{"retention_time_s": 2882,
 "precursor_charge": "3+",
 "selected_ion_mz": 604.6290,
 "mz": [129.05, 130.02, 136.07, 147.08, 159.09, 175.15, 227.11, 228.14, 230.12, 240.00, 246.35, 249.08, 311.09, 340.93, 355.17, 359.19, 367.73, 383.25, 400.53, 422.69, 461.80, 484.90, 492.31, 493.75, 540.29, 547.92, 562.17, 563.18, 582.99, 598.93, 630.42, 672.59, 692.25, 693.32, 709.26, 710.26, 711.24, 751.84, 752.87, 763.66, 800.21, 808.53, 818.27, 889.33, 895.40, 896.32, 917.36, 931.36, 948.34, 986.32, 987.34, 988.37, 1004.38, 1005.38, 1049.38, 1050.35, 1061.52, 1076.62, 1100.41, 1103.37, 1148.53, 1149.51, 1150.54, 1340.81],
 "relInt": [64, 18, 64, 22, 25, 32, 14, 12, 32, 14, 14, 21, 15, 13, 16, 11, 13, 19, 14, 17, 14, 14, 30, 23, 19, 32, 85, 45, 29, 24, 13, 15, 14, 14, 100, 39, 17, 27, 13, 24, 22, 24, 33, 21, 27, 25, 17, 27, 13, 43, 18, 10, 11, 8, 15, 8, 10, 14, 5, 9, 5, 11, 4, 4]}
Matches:
  EDRTGTGTVSVFGMQAR, probability 99%
PTMs: none; Theoretical neutral mass: 1810.8632 Da; Intensity explained: 34%; Cleavages seen: 7 of 16; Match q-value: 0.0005; Protein: Thymidylate synthase (tyms.L, A1L2V6); Protein's organism: Xenopus laevis; Observed mass: 1810.865 Da
Annotation: 175.15 y1, 355.17 y6 2+, 359.19 b7 2+, 493.75 b10-H2O 2+, 547.92 y10 2+, 562.17 y5, 598.93 precursor-H2O 3+, 692.25 y6-NH3, 709.26 y6, 710.26 y6 13C, 818.27 b8, 895.40 y8, 917.36 b9, 1004.38 b10, 1005.38 b10 13C, 1103.37 b11

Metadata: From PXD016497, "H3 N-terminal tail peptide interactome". Sample source (organism): Xenopus laevis. Sample conditions: material: egg extract; extract: biotinylated H3.3 N-terminal tail peptide pull-down, streptavidin beads. The protein sample was treated with trypsin for digestion. MS2 spectra: HCD, acquired on Orbitrap Fusion. Fragments were measured at unit resolution, so match them within 0.5 m/z.